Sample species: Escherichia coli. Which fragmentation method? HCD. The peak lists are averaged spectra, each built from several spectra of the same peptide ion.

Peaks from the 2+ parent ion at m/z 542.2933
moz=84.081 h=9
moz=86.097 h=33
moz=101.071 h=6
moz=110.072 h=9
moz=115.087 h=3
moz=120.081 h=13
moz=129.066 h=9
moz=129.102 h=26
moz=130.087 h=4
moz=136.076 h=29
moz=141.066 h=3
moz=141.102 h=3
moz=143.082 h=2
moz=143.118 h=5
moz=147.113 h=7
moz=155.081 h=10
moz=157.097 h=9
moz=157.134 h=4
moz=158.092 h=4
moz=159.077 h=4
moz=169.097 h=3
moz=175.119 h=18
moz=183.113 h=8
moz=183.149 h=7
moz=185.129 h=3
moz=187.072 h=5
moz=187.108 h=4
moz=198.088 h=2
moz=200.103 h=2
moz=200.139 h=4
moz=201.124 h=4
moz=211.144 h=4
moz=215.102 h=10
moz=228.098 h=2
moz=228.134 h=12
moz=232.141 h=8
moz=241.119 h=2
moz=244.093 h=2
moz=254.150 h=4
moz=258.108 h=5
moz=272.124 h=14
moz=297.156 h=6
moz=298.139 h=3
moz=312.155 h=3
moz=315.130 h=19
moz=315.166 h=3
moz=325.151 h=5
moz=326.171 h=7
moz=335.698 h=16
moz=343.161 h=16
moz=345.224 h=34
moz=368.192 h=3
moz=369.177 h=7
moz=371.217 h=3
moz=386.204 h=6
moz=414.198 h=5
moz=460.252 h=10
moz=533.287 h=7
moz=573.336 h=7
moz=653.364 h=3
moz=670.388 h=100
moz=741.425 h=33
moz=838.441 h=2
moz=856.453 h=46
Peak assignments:
m/z 86.097: imm(L/I)
m/z 101.071: a2
m/z 129.066: b2
m/z 129.102: internal-GV-CO
m/z 141.102: internal-AP-CO
m/z 157.097: internal-GV
m/z 158.092: y1-NH3
m/z 159.077: internal-DA-CO
m/z 169.097: internal-AP
m/z 175.119: y1
m/z 183.149: internal-PI-CO
m/z 187.072: internal-DA
m/z 187.108: internal-VD-CO
m/z 200.139: a3
m/z 211.144: internal-PI
m/z 215.102: internal-VD
m/z 228.134: b3
m/z 232.141: y2
m/z 272.124: internal-GVD
m/z 315.166: a4
m/z 325.151: b4-H2O
m/z 326.171: internal-PID
m/z 335.698: y6++
m/z 343.161: b4
m/z 345.224: y3
m/z 371.217: y7++
m/z 386.204: a5
m/z 414.198: b5
m/z 460.252: y4
m/z 533.287: precursor-H2O++
m/z 573.336: y5
m/z 653.364: y6-NH3
m/z 670.388: y6
m/z 741.425: y7
m/z 838.441: y8-H2O
m/z 856.453: y8
ID: AGVDAPIDIGR (confidence 99%)
Matched intensity: 74% | Bond coverage: 9 of 10 | Protein match: NAD-dependent dihydropyrimidine dehydrogenase subunit PreT (preT, P76440) | Position in protein: 90-100 | Taxon: Escherichia coli | Residues whose order the peaks leave open: A1-G2